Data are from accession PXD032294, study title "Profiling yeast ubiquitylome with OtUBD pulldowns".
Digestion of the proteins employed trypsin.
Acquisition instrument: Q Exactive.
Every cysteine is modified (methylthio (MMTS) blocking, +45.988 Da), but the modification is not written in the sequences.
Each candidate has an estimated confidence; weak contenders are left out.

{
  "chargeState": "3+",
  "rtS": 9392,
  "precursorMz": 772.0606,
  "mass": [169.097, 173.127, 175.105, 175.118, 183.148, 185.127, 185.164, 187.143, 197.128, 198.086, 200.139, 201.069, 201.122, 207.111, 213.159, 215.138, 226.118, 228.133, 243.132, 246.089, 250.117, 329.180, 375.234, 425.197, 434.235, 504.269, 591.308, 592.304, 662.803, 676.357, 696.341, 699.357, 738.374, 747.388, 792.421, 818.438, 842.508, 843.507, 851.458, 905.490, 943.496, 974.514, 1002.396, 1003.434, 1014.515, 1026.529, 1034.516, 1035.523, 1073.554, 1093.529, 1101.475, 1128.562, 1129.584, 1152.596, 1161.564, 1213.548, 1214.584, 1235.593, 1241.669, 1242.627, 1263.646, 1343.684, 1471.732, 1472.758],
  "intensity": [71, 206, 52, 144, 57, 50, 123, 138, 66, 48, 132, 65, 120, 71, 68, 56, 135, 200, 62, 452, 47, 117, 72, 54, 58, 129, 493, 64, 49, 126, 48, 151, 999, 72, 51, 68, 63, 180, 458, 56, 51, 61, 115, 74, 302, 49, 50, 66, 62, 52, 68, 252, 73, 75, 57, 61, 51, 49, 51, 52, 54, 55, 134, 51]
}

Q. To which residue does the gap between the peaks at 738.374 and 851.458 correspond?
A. Gap 113.084: leucine or isoleucine (L/I), residue mass 113.084.

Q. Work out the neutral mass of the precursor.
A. Computed: 2313.160 Da. Method: (m/z − 1.00728) × 3.

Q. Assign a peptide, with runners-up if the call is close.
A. MNIELNKETLNYLFSESLR
Est. probability: 99%

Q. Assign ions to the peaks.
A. 175.12 = y_1, 375.23 = y_3, 504.27 = y_4, 591.31 = y_5, 738.37 = y_6, 851.46 = y_7, 1014.52 = y_8, 1128.56 = y_9, 1471.73 = y_12, 246.09 = b_2, 1026.53 = y_17-NH3++, 173.13 = int. SL-CO, 187.14 = int. TL-CO, 197.13 = int. TL-H2O, 200.14 = int. NI-CO, 201.12 = int. SL, 215.14 = int. TL, 228.13 = int. NI, 243.13 = int. IE, 329.18 = int. TLN